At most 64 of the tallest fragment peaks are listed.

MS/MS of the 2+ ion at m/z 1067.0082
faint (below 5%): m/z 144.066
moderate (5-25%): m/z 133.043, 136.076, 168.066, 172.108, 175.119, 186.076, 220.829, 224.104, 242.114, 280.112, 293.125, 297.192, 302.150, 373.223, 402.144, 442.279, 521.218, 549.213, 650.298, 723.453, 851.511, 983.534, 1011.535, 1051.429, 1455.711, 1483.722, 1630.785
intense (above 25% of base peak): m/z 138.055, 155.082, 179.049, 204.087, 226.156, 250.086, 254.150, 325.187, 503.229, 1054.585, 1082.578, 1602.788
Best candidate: VSVRPLAQC[Carbamidomethyl]APGSC[Carbamidomethyl]FPGVAC[Carbamidomethyl]
Chance of being right: 0.90
Calculated mass: 2131.9965 Da; Matched intensity: 64%; Protein match: Cartilage oligomeric matrix protein (COMP, F6U3D3); Protein's organism: Equus caballus; Measured neutral mass: 2132.002 Da; Termini: one end was not made by the enzyme; Order not shown by the fragments: V1-R4, P5-A7, P11-C14, P16-V18
Peaks accounted for: y(5) (503.229); a(15) (1602.788); int(PGV) (254.150); b(10) (1082.578); int(PGVA) (325.187); y(1) (179.049); y(2) (250.086); a(10) (1054.585); b(4) (442.279); b(15) (1630.785); b(8) (851.511); int(PGSC[Carbamidomethyl]F) (549.213); int(PGS) (242.114); C(cam) immonium (133.043); int(PGSC[Carbamidomethyl]) (402.144); b(7) (723.453); int(FPG) (302.150); b(9) (1011.535); y(10) (1051.429); int(PGS-H2O) (224.104); y(6) (650.298); b(14) (1483.722)

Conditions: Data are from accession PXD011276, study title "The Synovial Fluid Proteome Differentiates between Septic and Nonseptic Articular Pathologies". Sample organism: Equus caballus. Conditions of this sample: material: synovial fluid; health: healthy; collection: post mortem, abattoir; extract: ProteoMiner low-abundance protein enrichment, on-bead tryptic digest. Cleavage enzyme: trypsin. The measurements were made on Q Exactive.